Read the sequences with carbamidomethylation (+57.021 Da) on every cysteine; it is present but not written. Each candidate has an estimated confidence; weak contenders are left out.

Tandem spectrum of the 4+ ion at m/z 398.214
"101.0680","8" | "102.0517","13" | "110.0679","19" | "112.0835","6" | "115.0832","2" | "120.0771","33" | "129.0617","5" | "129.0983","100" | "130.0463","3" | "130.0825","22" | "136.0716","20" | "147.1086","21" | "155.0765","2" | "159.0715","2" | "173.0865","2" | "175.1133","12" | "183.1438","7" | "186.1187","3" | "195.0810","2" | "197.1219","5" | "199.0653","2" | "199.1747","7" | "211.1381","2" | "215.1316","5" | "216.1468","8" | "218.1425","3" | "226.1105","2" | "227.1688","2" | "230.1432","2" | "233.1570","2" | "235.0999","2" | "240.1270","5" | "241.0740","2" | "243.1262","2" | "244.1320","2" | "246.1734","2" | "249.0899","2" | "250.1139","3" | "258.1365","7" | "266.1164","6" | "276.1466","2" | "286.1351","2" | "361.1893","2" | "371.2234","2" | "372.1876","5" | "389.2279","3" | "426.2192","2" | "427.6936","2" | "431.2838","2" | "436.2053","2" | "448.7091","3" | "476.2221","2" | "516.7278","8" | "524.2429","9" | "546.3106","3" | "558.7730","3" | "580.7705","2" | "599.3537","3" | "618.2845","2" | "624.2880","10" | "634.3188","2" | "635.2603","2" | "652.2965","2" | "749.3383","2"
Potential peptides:
#1 ATQAPLELMAEFLR, tentative, 45%
#2 MAGDPVANVRFNVAK via the M+1 peak, doubtful, 10%
More than one peptide fits the precursor and some of the fragments.
Assignments (first sequence):
"101.0680","8" <unassigned> | "102.0517","13" <unassigned> | "110.0679","19" <unassigned> | "112.0835","6" <unassigned> | "115.0832","2" <unassigned> | "120.0771","33" <unassigned> | "129.0617","5" <unassigned> | "129.0983","100" <unassigned> | "130.0463","3" <unassigned> | "130.0825","22" <unassigned> | "136.0716","20" <unassigned> | "147.1086","21" <unassigned> | "155.0765","2" <unassigned> | "159.0715","2" <unassigned> | "173.0865","2" <unassigned> | "175.1133","12" <unassigned> | "183.1438","7" <unassigned> | "186.1187","3" <unassigned> | "195.0810","2" <unassigned> | "197.1219","5" <unassigned> | "199.0653","2" <unassigned> | "199.1747","7" <unassigned> | "211.1381","2" <unassigned> | "215.1316","5" <unassigned> | "216.1468","8" <unassigned> | "218.1425","3" <y3++> | "226.1105","2" <unassigned> | "227.1688","2" <unassigned> | "230.1432","2" <unassigned> | "233.1570","2" <unassigned> | "235.0999","2" <unassigned> | "240.1270","5" <unassigned> | "241.0740","2" <unassigned> | "243.1262","2" <unassigned> | "244.1320","2" <unassigned> | "246.1734","2" <unassigned> | "249.0899","2" <unassigned> | "250.1139","3" <unassigned> | "258.1365","7" <unassigned> | "266.1164","6" <unassigned> | "276.1466","2" <unassigned> | "286.1351","2" <unassigned> | "361.1893","2" <unassigned> | "371.2234","2" <unassigned> | "372.1876","5" <b4> | "389.2279","3" <unassigned> | "426.2192","2" <unassigned> | "427.6936","2" <unassigned> | "431.2838","2" <unassigned> | "436.2053","2" <unassigned> | "448.7091","3" <unassigned> | "476.2221","2" <unassigned> | "516.7278","8" <unassigned> | "524.2429","9" <unassigned> | "546.3106","3" <y4-H2O> | "558.7730","3" <unassigned> | "580.7705","2" <unassigned> | "599.3537","3" <unassigned> | "618.2845","2" <unassigned> | "624.2880","10" <unassigned> | "634.3188","2" <unassigned> | "635.2603","2" <unassigned> | "652.2965","2" <unassigned> | "749.3383","2" <unassigned>

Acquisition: The specimen is from Mus musculus. Proteomic profiling of small extracellular vesicles secreted by maturing osteoclasts differentiated from the mouse RAW264.7 cell line with RANKL and M-CSF. A single run of the vesicle fraction was analyzed to catalogue vesicle proteins. Sample details: strain: RAW264.7; material: small extracellular vesicles from maturing osteoclasts; treatment: RANKL 100 ng/mL and M-CSF 10 ng/mL; medium: alpha-MEM with 10% FBS; extract: 100,000 g pellet, tryptic digest. Proteins were cut into peptides with trypsin. Source instrument: Q Exactive.